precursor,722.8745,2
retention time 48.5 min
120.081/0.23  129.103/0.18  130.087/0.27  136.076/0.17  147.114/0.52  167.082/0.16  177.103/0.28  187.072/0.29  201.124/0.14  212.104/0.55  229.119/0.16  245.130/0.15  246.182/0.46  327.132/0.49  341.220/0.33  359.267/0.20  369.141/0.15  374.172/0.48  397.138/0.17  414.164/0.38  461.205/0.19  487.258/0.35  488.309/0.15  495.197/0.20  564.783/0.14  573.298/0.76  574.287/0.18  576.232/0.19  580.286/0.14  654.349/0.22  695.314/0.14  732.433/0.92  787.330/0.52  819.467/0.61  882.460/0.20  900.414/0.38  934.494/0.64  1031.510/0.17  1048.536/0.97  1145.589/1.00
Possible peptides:
1. ADIPNDSPFQ[Deamidated]IVK (0.99)
Modifications: deamidation on Q10
Elemental formula: C65H101N15O22
Matched intensity: 75%
Residues whose order the peaks leave open: A1-D2, P8-F9
Ion assignments: 120.08 -> F immonium | 129.10 -> y1-H2O | 130.09 -> y1-NH3 | 147.11 -> y1 | 187.07 -> b2 | 201.12 -> int DI-CO | 212.10 -> int PN | 229.12 -> int DI | 245.13 -> int PF | 246.18 -> y2 | 327.13 -> int PND | 359.27 -> y3 | 374.17 -> int PFQ[Deamidated] | 414.16 -> int PNDS | 461.21 -> int SPFQ[Deamidated] | 487.26 -> int PFQ[Deamidated]I | 488.31 -> y4 | 564.78 -> y10-NH3^2+ | 573.30 -> y10^2+ | 732.43 -> y6 | 819.47 -> y7 | 934.49 -> y8 | 1031.51 -> y9-NH3 | 1048.54 -> y9 | 1145.59 -> y10

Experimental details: Species: Homo sapiens. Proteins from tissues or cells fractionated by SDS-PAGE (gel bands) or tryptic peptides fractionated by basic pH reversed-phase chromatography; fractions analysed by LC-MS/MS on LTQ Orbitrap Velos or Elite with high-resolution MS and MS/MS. The sample: clinical group: histologically normal; time: adult; material: liver; extract: basic reversed-phase peptide fractionation; method: basic reversed-phase fractionation, LTQ Orbitrap Velos; fraction: 02. MS2 fragmentation method: HCD.